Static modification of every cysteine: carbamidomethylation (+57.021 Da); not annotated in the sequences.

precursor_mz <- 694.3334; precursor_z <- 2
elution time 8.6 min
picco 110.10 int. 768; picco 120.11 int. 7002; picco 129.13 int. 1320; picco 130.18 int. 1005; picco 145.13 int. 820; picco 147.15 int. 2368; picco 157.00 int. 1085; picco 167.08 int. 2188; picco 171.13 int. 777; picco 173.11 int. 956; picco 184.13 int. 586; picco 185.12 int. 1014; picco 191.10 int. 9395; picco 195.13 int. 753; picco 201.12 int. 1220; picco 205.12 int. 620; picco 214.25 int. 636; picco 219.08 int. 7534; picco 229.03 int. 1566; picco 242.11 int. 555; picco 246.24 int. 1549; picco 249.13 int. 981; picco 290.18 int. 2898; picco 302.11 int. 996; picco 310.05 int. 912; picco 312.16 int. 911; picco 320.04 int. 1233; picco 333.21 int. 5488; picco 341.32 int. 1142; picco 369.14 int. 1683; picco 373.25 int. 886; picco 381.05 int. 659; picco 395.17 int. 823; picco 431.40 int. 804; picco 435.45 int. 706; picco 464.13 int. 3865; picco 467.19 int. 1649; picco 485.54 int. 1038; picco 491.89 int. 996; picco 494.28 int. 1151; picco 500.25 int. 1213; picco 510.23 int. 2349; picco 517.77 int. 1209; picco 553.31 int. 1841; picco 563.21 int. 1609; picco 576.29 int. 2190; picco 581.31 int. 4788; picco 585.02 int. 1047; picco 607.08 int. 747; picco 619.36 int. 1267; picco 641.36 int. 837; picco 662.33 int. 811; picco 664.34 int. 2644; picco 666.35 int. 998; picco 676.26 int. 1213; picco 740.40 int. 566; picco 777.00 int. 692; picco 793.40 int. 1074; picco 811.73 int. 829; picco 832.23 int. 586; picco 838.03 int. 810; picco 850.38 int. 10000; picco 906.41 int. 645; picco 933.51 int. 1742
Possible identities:
1. AFATM[Oxidation]GETVMSVK - 99%
Molecular formula: C59H98N14O20S2 | Theoretical neutral mass: 1386.6523 Da | Error: -0.1 ppm | Explained intensity: 56% | Bonds covered: 10 of 12 | Neutral mass: 1386.652 Da
Annotated peaks: 850.38 y8, 191.10 a2, 219.08 b2, 120.11 F immonium, 333.21 y3, 464.13 y4, 290.18 b3, 664.34 y6, 147.15 y1, 510.23 a5, 563.21 y5, 229.03 y2-NH3, 246.24 y2, 129.13 y1-H2O, 201.12 b2-H2O, 793.40 y7, 373.25 b4-H2O, 906.41 b9-H2O, 832.23 y8-H2O

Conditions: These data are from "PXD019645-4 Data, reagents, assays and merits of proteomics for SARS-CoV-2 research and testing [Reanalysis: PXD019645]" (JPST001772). The protease here was trypsin. The instrument in this experiment was Orbitrap Fusion Lumos. MS2 resolution: low (0.5 m/z tolerance).